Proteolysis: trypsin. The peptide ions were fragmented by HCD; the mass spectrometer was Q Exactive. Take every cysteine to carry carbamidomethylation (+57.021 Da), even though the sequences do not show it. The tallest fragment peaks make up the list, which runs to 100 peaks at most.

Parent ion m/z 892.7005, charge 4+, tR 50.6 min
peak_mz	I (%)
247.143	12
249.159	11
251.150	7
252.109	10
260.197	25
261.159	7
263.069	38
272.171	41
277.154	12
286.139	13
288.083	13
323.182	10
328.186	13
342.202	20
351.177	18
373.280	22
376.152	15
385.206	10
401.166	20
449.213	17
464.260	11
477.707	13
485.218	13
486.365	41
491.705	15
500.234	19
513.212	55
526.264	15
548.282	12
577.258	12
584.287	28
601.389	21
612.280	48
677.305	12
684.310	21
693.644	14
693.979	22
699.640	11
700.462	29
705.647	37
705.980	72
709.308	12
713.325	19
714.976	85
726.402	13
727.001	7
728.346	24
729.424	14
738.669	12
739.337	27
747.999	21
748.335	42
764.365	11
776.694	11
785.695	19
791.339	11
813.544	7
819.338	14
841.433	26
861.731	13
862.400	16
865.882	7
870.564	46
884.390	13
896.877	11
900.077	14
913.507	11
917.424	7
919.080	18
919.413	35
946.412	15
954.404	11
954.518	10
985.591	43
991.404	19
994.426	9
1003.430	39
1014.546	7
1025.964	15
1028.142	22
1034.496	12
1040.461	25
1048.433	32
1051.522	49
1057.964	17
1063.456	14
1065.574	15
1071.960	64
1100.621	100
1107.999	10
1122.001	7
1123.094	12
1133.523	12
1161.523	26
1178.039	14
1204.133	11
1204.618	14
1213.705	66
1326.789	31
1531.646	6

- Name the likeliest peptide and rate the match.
  DM[Oxidation]IHVTYDGLYDDTHVGGHVLIDDGLVDLLIK (confident, 99%)

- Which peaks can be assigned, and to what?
  249.159 = internal-LY-CO | 251.150 = internal-IH | 252.109 = internal-GGH | 260.197 = y2 | 263.069 = b2 | 277.154 = internal-LY | 286.139 = internal-DGL | 288.083 = internal-DDG | 328.186 = internal-LVD | 342.202 = internal-LID | 351.177 = internal-HVGG | 373.280 = y3 | 376.152 = b3 | 385.206 = internal-DGLV | 401.166 = internal-IDDG | 449.213 = b4-CH4SO | 485.218 = a4 | 486.365 = y4 | 513.212 = b4 | 548.282 = b5-CH4SO | 584.287 = a5 | 601.389 = y5 | 612.280 = b5 | 700.462 = y6 | 713.325 = b6 | 714.976 = b19+++ | 747.999 = b20+++ | 748.335 = b20+++ M+1 | 785.695 = b21+++ | 813.544 = y7 | 819.338 = b14-H2O++ | 861.731 = b23+++ | 870.564 = y8 | 896.877 = b15++ | 900.077 = b24+++ | 919.080 = b25+++ | 919.413 = b25+++ M+1 | 946.412 = b16++ | 985.591 = y9 | 994.426 = b18-H2O++ | 1003.430 = b18++ | 1028.142 = b28+++ | 1048.433 = b9 | 1071.960 = b19++ | 1100.621 = y10 | 1133.523 = a10 | 1161.523 = b10 | 1178.039 = b21++ | 1204.133 = y22++ | 1213.705 = y11 | 1326.789 = y12

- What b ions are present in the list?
  b2, b3, b4, b5, b6, b9, b10, b15, b16, b18, b19, b20, b21, b23, b24, b25 and b28.

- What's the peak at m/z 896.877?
  At m/z 896.877: b15++, corresponding to the first 15 residues (DMIHVTYDGLYDDTH), charge 2+.

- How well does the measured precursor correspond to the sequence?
  Theoretical m/z 892.6974; mass error +3.5 ppm.